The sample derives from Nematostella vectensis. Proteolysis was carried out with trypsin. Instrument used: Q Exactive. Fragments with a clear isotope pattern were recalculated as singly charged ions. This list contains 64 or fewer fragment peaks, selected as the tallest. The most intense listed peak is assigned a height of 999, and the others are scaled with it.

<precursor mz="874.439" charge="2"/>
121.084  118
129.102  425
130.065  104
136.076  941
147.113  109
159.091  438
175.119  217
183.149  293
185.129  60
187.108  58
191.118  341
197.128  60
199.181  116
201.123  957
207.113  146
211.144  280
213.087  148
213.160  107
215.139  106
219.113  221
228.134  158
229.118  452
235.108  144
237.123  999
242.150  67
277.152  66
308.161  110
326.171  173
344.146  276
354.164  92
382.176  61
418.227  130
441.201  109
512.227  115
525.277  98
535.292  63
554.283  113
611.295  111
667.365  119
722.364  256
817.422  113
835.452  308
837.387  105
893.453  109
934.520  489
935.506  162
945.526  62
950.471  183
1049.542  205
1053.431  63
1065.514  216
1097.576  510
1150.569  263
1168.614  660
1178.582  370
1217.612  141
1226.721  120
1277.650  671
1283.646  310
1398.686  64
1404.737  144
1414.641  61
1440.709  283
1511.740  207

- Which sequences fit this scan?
  DIDPLLC(cam)THIVYAFA (prob. 0.99)

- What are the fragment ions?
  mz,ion
136.08,Y immonium
183.15,internal PL-CO
201.12,a2
207.11,internal YA-CO
211.14,internal PL
213.09,internal DP
213.16,internal IV
219.11,y2-H2O
229.12,b2
235.11,internal YA
237.12,y2
308.16,y3
326.17,internal IDP
344.15,b3
382.18,internal YAF
441.20,b4
512.23,internal LC(cam)TH
554.28,b5
667.37,b6
722.36,internal PLLC(cam)TH
1065.51,b9
1178.58,b10
1277.65,b11
1404.74,y12
1440.71,b12
1511.74,b13

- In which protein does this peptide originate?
  GH18 domain-containing protein (NEMVEDRAFT_v1g80063, A7RFL7), residues 44 to 58; number of other genes with the same peptide: 1.

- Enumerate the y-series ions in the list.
  y2, y3 and y12.

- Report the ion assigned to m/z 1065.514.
  Peak m/z 1065.514 -> b9: the first 9 residues (DIDPLLCTH), charge 1+.

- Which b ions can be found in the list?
  b2, b3, b4, b5, b6, b9, b10, b11, b12 and b13.